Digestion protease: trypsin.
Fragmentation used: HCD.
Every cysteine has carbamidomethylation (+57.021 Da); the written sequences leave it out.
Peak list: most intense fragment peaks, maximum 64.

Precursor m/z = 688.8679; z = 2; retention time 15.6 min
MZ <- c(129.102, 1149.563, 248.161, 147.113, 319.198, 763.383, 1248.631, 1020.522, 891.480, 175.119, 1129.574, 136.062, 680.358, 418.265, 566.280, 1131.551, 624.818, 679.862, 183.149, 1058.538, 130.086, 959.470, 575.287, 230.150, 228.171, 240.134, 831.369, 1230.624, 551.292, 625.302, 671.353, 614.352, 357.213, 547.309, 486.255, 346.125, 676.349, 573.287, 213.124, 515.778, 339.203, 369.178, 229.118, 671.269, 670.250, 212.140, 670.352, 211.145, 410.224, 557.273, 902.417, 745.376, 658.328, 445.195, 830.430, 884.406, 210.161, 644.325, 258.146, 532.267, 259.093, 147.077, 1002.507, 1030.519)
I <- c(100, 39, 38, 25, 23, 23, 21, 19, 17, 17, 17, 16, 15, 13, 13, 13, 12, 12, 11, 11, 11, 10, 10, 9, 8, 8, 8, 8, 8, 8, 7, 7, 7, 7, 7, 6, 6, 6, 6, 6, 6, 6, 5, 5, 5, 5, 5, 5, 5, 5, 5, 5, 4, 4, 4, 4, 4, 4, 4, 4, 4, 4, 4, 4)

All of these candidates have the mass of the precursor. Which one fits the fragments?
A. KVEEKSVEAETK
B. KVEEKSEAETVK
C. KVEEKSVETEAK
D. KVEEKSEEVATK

D

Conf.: 0.99
What each peak is: 147.113 y1; 248.161 y2; 319.198 y3; 418.265 y4; 547.309 y5; 676.349 y6; 763.383 y7; 891.480 y8; 1020.522 y9; 1149.563 y10; 575.287 y10^2; 1248.631 y11; 624.818 y11^2; 228.171 b2; 357.213 b3; 486.255 b4; 614.352 b5; 830.430 b7; 959.470 b8; 1058.538 b9; 1129.574 b10; 1230.624 b11; 129.102 y1-18; 130.086 y1-17; 230.150 y2-18; 745.376 y7-18; 1002.507 y9-18; 1131.551 y10-18; 566.280 y10-18^2; 210.161 b2-18; 211.145 b2-17; 339.203 b3-18; 679.862 precursor-18^2; 680.358 precursor-17^2; 229.118 VE internal; 240.134 EK-18 internal; 258.146 EK internal; 259.093 EE internal; 346.125 SEE internal; 445.195 SEEV internal